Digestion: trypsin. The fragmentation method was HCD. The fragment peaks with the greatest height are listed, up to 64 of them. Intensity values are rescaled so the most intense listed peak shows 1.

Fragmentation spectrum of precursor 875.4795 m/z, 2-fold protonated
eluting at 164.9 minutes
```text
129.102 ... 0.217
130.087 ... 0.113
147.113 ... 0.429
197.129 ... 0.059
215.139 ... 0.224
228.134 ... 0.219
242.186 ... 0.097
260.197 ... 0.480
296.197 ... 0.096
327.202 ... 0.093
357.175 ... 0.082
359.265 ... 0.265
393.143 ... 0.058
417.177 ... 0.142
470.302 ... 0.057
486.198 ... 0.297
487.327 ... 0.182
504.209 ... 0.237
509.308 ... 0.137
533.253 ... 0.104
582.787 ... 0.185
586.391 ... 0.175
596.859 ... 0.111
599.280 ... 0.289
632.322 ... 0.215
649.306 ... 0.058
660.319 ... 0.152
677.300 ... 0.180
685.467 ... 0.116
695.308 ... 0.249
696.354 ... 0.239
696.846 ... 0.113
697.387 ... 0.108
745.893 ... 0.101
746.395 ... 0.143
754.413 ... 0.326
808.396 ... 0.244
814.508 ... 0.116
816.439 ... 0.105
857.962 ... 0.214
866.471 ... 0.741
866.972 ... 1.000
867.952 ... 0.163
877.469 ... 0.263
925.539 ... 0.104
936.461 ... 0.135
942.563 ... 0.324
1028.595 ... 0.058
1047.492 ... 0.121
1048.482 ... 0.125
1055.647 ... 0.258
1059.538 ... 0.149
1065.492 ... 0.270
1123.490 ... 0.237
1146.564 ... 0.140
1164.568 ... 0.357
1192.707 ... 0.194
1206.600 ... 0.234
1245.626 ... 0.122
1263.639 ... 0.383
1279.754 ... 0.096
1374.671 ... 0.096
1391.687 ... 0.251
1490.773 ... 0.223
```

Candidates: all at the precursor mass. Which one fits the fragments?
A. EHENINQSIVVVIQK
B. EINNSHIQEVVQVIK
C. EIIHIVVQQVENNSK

B, namely EINNSHIQEVVQVIK. Matches among the b and y ions: 10 for A, 28 for B and 2 for C.

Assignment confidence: very strong
Identified fragments: y1-18 (129.102), y1-17 (130.087), y1 (147.113), a2 (215.139), internal-IN (228.134), y2-18 (242.186), y2 (260.197), internal-VVQ (327.202), b3 (357.175), y3 (359.265), y4-17 (470.302), y4 (487.327), b9(2+) (533.253), b10(2+) (582.787), y5 (586.391), y10(2+) (596.859), b11(2+) (632.322), b6-18 (677.300), y6 (685.467), b6 (695.308), b12(2+) (696.354), y12(2+) (697.387), b13(2+) (745.893), b13(2+)+i (746.395), y13(2+) (754.413), b7 (808.396), y7 (814.508), parent-18(2+) (866.471), parent-17(2+) (866.972), y8-17 (925.539), b8 (936.461), y8 (942.563), b9-18 (1047.492), b9-17 (1048.482), y9 (1055.647), b9 (1065.492), b10-18 (1146.564), b10 (1164.568), y10 (1192.707), b11-18 (1245.626), b11 (1263.639), y11 (1279.754), b12-17 (1374.671), b12 (1391.687), b13 (1490.773)